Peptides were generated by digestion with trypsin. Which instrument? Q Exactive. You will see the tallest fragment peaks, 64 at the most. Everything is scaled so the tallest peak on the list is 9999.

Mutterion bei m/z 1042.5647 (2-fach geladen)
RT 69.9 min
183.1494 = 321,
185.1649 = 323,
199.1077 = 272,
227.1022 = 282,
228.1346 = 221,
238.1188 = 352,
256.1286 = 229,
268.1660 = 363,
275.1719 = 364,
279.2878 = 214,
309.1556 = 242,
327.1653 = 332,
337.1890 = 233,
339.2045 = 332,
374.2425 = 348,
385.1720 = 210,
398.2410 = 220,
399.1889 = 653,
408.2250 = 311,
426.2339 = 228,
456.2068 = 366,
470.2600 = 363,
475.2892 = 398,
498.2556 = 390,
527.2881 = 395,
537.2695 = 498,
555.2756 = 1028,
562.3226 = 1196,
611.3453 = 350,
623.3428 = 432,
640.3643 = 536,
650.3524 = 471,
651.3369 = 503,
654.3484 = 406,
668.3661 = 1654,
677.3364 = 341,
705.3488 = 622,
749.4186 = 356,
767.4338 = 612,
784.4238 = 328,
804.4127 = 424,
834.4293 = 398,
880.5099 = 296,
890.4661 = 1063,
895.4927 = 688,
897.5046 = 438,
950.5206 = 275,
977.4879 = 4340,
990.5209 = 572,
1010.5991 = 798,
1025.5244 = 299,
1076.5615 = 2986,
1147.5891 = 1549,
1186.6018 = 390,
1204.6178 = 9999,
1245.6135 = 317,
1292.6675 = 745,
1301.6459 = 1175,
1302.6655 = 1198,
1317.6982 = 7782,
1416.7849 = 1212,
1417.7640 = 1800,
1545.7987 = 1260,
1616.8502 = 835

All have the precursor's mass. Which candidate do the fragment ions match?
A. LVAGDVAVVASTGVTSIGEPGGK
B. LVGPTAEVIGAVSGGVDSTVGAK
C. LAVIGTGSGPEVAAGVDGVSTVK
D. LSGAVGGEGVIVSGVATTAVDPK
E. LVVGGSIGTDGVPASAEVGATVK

B
Ion types: b and y; matched: 0 for A, 17 for B, 1 for C, 0 for D and 1 for E.

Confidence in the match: very strong
Fragment matches:
185.1649,a2
199.1077,int PT
228.1346,int GAV
238.1188,int GPT-H2O
256.1286,int GPT
275.1719,y3
327.1653,int GPTA
374.2425,y4
399.1889,int PTAE
475.2892,y5
498.2556,int PTAEV
562.3226,y6
611.3453,int PTAEVI
640.3643,a7
650.3524,b7-H2O
668.3661,b7
677.3364,y7
749.4186,b8-H2O
767.4338,b8
880.5099,b9
890.4661,y10
977.4879,y11
1076.5615,y12
1147.5891,y13
1186.6018,y14-H2O
1204.6178,y14
1317.6982,y15
1416.7849,y16
1545.7987,y17
1616.8502,y18